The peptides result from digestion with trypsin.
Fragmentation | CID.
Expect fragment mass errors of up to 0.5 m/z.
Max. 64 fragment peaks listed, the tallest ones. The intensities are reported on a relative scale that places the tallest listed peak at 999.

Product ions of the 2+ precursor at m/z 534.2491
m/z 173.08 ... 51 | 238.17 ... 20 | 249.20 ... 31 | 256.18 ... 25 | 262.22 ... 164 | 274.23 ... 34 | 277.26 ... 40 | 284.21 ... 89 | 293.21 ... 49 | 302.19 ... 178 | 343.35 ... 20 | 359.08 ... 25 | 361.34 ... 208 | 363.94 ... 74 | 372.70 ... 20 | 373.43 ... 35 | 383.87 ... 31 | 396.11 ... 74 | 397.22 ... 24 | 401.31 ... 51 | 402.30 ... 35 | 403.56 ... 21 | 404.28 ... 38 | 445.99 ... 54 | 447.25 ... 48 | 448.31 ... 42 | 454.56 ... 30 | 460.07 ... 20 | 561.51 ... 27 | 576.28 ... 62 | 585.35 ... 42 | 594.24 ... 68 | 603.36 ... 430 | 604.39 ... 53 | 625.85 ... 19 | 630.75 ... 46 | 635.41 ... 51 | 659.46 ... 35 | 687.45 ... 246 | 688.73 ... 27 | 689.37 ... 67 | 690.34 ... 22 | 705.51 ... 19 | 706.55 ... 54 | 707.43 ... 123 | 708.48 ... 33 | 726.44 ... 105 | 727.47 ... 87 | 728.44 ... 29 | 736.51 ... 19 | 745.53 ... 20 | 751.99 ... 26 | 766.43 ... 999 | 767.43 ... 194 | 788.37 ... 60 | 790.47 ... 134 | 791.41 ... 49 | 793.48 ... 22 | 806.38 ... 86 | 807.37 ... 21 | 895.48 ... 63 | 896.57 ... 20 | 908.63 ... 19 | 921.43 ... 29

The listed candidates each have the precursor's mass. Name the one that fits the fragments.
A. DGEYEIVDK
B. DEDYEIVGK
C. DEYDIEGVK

Answer: A (DGEYEIVDK).

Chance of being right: 99%
Matched peaks:
m/z 262.22: y2+
m/z 361.34: y3+
m/z 603.36: y5+
m/z 766.43: y6+
m/z 895.48: y7+
m/z 173.08: b2+
m/z 302.19: b3+
m/z 594.24: b5+
m/z 707.43: b6+
m/z 806.38: b7+
m/z 921.43: b8+
m/z 585.35: y5-H2O+
m/z 284.21: b3-H2O+
m/z 447.25: b4-H2O+
m/z 576.28: b5-H2O+
m/z 689.37: b6-H2O+
m/z 788.37: b7-H2O+
m/z 274.23: a3+
m/z 604.39: y5+ isotope
m/z 690.34: b6-H2O+ isotope
m/z 708.48: b6+ isotope
m/z 767.43: y6+ isotope
m/z 807.37: b7+ isotope
m/z 896.57: y7+ isotope